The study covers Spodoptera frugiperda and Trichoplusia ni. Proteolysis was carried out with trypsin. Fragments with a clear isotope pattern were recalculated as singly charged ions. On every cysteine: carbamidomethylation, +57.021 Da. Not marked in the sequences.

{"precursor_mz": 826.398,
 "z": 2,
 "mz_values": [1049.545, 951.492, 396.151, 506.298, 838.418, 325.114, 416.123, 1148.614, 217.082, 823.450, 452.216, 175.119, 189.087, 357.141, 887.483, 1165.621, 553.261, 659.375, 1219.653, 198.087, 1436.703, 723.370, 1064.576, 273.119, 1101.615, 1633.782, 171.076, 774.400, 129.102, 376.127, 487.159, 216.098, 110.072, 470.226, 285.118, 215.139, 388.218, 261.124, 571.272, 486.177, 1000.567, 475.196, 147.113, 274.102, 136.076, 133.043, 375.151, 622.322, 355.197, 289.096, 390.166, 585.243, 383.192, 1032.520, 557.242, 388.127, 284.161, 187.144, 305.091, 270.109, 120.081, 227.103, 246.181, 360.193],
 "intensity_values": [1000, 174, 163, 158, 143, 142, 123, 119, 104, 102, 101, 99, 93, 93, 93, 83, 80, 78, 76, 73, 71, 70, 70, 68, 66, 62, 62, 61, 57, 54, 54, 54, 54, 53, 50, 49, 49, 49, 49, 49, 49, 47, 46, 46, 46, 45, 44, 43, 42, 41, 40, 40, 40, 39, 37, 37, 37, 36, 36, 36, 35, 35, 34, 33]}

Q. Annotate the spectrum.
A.
mz,ion
175.119,y1
823.450,y6
1049.545,y8
1148.614,y9
1219.653,y10
1436.703,y12
216.098,b2
273.119,b3
1032.520,y8-NH3
198.087,b2-H2O
416.123,b4-NH3
486.177,b5-H2O
487.159,b5-NH3
585.243,b6-H2O
289.096,internal-GCA
305.091,internal-SGC
376.127,internal-SGCA
390.166,internal-PEY
133.043,imm. C(cam)
136.076,imm. Y

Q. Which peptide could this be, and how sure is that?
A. QSGCAVPEYMLQLR, firm

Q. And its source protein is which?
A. Probable ATP-dependent RNA helicase DDX52 (LOC118269056, A0A9R0D4D0, Spodoptera frugiperda), residues 509 to 522.

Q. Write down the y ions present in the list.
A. y1, y6, y8, y9, y10 and y12.